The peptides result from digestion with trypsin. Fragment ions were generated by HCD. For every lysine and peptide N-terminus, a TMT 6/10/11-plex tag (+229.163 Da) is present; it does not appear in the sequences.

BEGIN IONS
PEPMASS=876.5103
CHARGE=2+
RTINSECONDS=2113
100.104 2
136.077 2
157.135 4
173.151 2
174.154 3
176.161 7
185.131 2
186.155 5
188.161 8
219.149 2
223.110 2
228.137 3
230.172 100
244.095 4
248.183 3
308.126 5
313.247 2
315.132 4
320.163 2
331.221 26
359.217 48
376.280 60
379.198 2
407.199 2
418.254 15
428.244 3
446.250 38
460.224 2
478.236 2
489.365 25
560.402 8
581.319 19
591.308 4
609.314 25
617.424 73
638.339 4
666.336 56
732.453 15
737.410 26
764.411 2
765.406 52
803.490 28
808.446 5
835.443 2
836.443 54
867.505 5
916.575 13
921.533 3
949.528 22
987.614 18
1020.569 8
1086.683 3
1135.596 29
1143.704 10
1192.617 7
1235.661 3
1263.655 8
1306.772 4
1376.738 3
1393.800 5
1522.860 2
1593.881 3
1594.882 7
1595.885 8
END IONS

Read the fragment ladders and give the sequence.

Converting the precursor at m/z 876.5103 (2+) to neutral mass gives 1751.006 Da.

y ions read from the C-terminal end; the starting point is water plus a proton (19.018):
y1 376.280: +357.262 = K(+229.16)
y2 489.365: +113.085 = L/I
y3 560.402: +71.037 = A
y4 617.424: +57.022 = G
y5 732.453: +115.029 = D
y6 803.490: +71.037 = A
y7 916.575: +113.085 = L/I
y8 987.614: +71.039 = A
y9 1086.683: +99.069 = V
y10 1143.704: +57.021 = G
y11 1306.772: +163.068 = Y
y12 1393.800: +87.028 = S
The last y ion falls 358.21 short of MH+, which corresponds to E with the terminal +229.16

Beginning at a proton (1.007), read the b ions from the N-terminus:
b1 359.217: +358.210 = E with the terminal +229.16
b2 446.250: +87.033 = S
b3 609.314: +163.064 = Y
b4 666.336: +57.022 = G
b5 765.406: +99.070 = V
b6 836.443: +71.037 = A
b7 949.528: +113.085 = L/I
b8 1020.569: +71.041 = A
b9 1135.596: +115.027 = D
b10 1192.617: +57.021 = G
b11 1263.655: +71.038 = A
b12 1376.738: +113.083 = L/I
The last b ion falls 357.26 short of MH+ minus water, which corresponds to K(+229.16)

Calculated mass 1750.987 Da; matched peptide ESYGVAIADGALK. These steps cannot tell L from I.

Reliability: 99%
What each peak is:
136.077 → Y immonium
157.135 → internal AI-CO
185.131 → internal AI
228.137 → internal GVA
230.172 → tag ion
244.095 → internal ADG
308.126 → internal SYG
315.132 → internal ADGA
320.163 → internal YGV
331.221 → a1
359.217 → b1
376.280 → y1
407.199 → internal SYGV
418.254 → a2
446.250 → b2
489.365 → y2
560.402 → y3
581.319 → a3
591.308 → b3-H2O
609.314 → b3
617.424 → y4
638.339 → a4
666.336 → b4
732.453 → y5
737.410 → a5
765.406 → b5
803.490 → y6
808.446 → a6
836.443 → b6
867.505 → precursor-H2O 2+
916.575 → y7
921.533 → a7
949.528 → b7
987.614 → y8
1020.569 → b8
1086.683 → y9
1135.596 → b9
1143.704 → y10
1192.617 → b10
1235.661 → a11
1263.655 → b11
1306.772 → y11
1376.738 → b12
1393.800 → y12